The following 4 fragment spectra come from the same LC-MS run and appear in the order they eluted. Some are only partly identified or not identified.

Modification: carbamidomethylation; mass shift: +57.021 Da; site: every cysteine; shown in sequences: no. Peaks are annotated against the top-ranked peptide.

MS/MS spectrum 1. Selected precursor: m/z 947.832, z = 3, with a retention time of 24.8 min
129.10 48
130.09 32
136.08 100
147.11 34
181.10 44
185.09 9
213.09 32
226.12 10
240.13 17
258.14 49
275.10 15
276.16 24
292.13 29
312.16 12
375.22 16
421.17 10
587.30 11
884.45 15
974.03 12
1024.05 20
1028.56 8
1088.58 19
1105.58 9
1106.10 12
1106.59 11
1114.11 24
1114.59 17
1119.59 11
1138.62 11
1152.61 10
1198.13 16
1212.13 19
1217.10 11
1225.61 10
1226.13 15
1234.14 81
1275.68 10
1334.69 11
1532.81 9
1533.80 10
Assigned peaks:
136.08 → immonium Y
1234.14 → b24^2+
258.14 → y2-H2O
129.10 → y1-H2O
147.11 → y1
130.09 → y1-NH3
213.09 → int. PD
292.13 → b2
276.16 → y2
375.22 → y3
275.10 → b2-NH3
312.16 → int. PDV
1119.59 → b22-NH3^2+
587.30 → y5
226.12 → int. PGA
421.17 → b3
1225.61 → b24-NH3^2+
1275.68 → y25^2+
185.09 → int. PD-CO
Possible identities:
1. YQETGSIRPGAIGGSKPRQVATPDVEK | toss-up, 60%
2. something unlisted | toss-up, 40%

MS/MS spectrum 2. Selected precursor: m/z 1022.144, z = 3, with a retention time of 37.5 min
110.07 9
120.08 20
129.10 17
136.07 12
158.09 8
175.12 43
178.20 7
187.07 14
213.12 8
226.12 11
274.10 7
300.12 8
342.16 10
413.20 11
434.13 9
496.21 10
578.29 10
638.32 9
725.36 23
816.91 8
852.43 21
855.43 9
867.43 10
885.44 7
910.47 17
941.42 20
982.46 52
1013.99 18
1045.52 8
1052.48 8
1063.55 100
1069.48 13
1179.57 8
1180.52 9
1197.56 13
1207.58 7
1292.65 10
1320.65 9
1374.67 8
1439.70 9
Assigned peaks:
175.12 → y1
725.36 → y6
941.42 → y8
120.08 → immonium F
1197.56 → y10
1069.48 → y9
136.07 → immonium Y
1292.65 → y11-H2O
1439.70 → y12-H2O
1180.52 → y10-NH3
638.32 → y5
158.09 → y1-NH3
1052.48 → y9-NH3
300.12 → b3-H2O
274.10 → int. SAD
Possible identities:
1. TSETEAKINTVCSADFLQQSESSNYVR | toss-up, 60%
2. something unlisted | toss-up, 40%

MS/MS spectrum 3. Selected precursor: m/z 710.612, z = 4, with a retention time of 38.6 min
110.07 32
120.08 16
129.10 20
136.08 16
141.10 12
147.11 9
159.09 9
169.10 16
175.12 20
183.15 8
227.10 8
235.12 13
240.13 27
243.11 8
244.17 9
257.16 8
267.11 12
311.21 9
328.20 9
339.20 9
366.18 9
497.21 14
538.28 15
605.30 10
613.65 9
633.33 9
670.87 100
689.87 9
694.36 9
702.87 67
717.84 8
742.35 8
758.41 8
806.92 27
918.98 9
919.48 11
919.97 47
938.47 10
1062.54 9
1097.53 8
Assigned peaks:
919.97 → y16^2+
110.07 → immonium H
806.92 → y14^2+
175.12 → y1
136.08 → immonium Y
538.28 → y14^3+
613.65 → y16^3+
633.33 → y11^2+
689.87 → y12^2+
243.11 → int. AGGG
257.16 → y2-NH3
758.41 → y13^2+
Possible identities:
1. MSQSVLAGGGIPEPHLGCPGTYRSIVR | toss-up, 60%
2. something unlisted | toss-up, 40%

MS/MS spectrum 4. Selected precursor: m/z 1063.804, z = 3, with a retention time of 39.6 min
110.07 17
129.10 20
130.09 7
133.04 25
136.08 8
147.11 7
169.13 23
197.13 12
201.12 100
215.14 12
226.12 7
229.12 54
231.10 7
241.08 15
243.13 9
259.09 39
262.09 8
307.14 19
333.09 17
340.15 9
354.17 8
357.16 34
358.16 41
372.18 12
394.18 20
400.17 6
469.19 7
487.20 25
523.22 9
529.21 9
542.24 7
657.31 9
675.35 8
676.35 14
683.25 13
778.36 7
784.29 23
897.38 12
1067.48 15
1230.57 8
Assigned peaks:
201.12 → a2
229.12 → b2
358.16 → b3
259.09 → int. EE
357.16 → int. CPV
487.20 → b4
133.04 → immonium C(cam)
169.13 → int. PV-CO
784.29 → y6
394.18 → y3
129.10 → y1-H2O
307.14 → y2
333.09 → int. CGD
110.07 → immonium H
1067.48 → y9
241.08 → int. EE-H2O
683.25 → y5
897.38 → y7
215.14 → int. LT
197.13 → int. PV
372.18 → int. LEE
523.22 → y4
529.21 → int. PVCGD
243.13 → int. LE
340.15 → b3-H2O
136.08 → immonium Y
354.17 → int. LEE-H2O
262.09 → int. TC
231.10 → int. EE-CO
147.11 → y1
130.09 → y1-NH3
469.19 → b4-H2O
Possible identities:
1. DLEELCPVCGDKVSGYHYGLLTCESCK | very likely, 90%

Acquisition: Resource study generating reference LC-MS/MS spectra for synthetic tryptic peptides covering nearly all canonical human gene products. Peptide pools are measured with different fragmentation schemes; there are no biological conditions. Recorded for this sample: run type: standard. Acquired with HCD fragmentation. No biological sample was used; the peptides were synthesised.